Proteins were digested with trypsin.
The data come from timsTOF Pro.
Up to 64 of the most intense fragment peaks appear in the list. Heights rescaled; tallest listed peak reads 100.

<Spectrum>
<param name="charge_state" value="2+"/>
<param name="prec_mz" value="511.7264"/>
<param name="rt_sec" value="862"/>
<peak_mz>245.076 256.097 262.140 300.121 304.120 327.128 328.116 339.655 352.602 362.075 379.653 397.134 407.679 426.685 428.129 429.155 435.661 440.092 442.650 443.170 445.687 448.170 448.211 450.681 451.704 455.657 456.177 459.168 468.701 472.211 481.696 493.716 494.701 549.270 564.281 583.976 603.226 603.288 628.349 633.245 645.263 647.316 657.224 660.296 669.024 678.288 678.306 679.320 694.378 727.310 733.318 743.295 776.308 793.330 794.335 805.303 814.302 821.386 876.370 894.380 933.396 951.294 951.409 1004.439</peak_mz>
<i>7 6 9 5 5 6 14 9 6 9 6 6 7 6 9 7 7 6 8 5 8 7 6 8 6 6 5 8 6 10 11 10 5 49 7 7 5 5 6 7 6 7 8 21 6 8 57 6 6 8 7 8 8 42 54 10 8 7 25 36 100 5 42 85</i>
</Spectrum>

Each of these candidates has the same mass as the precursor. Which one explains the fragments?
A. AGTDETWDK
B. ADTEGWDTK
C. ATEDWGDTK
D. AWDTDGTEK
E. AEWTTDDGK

Candidate A: AGTDETWDK. Count the b and y ions that match: 8 for A, 2 for B, 1 for C, 1 for D and 1 for E.

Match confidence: 0.99
Fragment matches: 245.076 [internal DE], 262.140 [y2], 327.128 [b4-H2O], 339.655 [y5^2+], 448.211 [y3], 456.177 [b5-H2O], 549.270 [y4], 660.296 [y5-H2O], 678.306 [y5], 743.295 [b7-H2O], 776.308 [y6-NH3], 793.330 [y6], 876.370 [y7-H2O], 894.380 [y7], 933.396 [y8-H2O], 951.409 [y8]